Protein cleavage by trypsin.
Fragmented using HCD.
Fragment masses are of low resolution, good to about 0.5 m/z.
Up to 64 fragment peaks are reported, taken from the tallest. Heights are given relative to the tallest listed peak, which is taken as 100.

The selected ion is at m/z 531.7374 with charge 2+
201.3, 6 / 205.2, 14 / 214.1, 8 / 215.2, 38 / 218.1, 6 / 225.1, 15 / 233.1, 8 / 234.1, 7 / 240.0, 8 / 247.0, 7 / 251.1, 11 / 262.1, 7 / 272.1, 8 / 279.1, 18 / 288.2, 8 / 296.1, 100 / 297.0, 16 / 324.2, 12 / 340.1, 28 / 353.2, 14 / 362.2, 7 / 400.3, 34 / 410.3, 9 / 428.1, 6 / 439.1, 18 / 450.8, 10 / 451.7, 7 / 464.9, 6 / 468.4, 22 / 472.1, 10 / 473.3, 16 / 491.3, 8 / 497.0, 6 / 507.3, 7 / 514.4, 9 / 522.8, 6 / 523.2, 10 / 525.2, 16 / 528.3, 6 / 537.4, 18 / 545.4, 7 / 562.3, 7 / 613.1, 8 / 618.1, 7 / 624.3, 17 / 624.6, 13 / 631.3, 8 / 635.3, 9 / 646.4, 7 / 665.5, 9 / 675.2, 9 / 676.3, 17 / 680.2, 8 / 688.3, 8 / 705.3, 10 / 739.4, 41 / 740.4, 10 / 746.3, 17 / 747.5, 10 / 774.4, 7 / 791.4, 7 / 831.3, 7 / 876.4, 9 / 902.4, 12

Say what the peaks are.
215.2 = y2, 272.1 = y3, 400.3 = y4, 537.4 = y5, 624.3 = y6, 739.4 = y7, 902.4 = y8, 324.2 = b2, 439.1 = b3, 791.4 = b6, 774.4 = b6-NH3, 831.3 = b7-NH3, 296.1 = a2, 522.8 = p-H2O 2+, 740.4 = y7 iso1

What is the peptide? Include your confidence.
C[Carbamidomethyl]YDSHKGPV 0.99

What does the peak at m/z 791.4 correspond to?
The annotation at m/z 791.4 is b6, which stands for the first 6 residues (CYDSHK), charge 1+.

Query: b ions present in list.
b2, b3 and b6.